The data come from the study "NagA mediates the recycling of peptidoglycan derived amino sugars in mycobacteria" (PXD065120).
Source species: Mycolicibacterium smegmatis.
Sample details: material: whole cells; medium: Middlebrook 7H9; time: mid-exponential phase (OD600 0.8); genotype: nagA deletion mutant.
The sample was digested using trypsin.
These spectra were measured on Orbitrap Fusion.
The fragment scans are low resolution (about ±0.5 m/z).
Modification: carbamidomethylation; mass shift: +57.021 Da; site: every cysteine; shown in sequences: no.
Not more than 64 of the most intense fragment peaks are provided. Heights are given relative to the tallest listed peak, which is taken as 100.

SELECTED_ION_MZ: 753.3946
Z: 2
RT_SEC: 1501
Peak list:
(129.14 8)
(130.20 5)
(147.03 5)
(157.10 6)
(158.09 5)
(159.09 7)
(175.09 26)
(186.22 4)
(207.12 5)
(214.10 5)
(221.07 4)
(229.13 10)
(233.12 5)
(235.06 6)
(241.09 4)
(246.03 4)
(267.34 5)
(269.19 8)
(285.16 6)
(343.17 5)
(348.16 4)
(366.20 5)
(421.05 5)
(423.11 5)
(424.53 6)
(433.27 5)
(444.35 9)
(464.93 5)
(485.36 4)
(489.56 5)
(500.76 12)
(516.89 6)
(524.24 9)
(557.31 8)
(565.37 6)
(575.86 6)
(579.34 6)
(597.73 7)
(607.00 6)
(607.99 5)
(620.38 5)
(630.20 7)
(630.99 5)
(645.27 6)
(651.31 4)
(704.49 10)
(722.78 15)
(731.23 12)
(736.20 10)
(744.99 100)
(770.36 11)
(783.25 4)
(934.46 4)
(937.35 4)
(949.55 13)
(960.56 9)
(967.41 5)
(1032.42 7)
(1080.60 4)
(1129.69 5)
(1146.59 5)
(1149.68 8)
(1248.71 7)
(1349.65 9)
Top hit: RTVAEGGVYVNNAR - almost certain, 99%
PTMs: none
Monoisotopic mass: 1504.7746 Da
Precursor error: +0.0 ppm
Intensity explained: 27%
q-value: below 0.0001
From protein: Tyrosine--tRNA ligase (tyrS, A0QYR4)
Protein's organism: Mycolicibacterium smegmatis
Labelled peaks: {"175.09": "y1", "949.55": "y9", "770.36": "b8", "736.20": "y6", "229.13": "y2-NH3", "1349.65": "y13", "1149.68": "y11", "557.31": "b5", "129.14": "a1", "1032.42": "b10", "1248.71": "y12", "157.10": "y1-H2O", "343.17": "y3-NH3", "1146.59": "b11", "241.09": "b2-NH3", "246.03": "y2"}